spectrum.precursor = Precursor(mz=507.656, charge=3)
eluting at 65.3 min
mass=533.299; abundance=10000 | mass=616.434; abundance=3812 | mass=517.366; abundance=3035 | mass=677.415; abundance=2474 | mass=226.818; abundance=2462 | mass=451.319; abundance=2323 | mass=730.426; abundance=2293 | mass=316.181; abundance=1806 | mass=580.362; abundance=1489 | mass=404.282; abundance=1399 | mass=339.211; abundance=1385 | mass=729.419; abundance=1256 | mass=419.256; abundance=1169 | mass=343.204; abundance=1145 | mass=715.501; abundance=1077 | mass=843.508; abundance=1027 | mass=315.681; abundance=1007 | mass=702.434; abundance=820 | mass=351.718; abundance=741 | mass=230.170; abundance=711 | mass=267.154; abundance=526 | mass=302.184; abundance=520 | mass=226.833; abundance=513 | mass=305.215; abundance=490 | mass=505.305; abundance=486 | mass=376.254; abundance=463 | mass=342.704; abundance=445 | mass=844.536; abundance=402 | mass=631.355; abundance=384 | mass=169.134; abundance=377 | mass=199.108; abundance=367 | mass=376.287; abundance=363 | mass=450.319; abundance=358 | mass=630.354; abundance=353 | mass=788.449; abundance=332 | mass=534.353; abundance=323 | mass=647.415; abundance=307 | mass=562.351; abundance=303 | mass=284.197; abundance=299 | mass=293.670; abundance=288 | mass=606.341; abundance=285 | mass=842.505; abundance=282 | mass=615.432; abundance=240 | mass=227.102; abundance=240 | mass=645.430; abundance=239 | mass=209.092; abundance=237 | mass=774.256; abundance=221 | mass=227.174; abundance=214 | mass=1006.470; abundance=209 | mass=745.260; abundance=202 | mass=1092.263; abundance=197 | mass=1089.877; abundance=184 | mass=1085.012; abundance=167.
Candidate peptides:
* (tmtpro)-VIVVEPEK(tmtpro) | high
Cleavages seen: 7 of 7; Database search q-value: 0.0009; Observed mass: 1519.946 Da; Residues the ladder does not order: none
Peak identities: 305.215 (tag ion); 339.211 (y3 2+); 376.287 (a1); 404.282 (b1); 451.319 (y1); 517.366 (b2); 562.351 (y2-H2O); 580.362 (y2); 616.434 (b3); 677.415 (y3); 715.501 (b4); 788.449 (y4-H2O)

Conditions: Digestion enzyme: trypsin. Measurements were performed with Orbitrap Fusion Lumos as the instrument.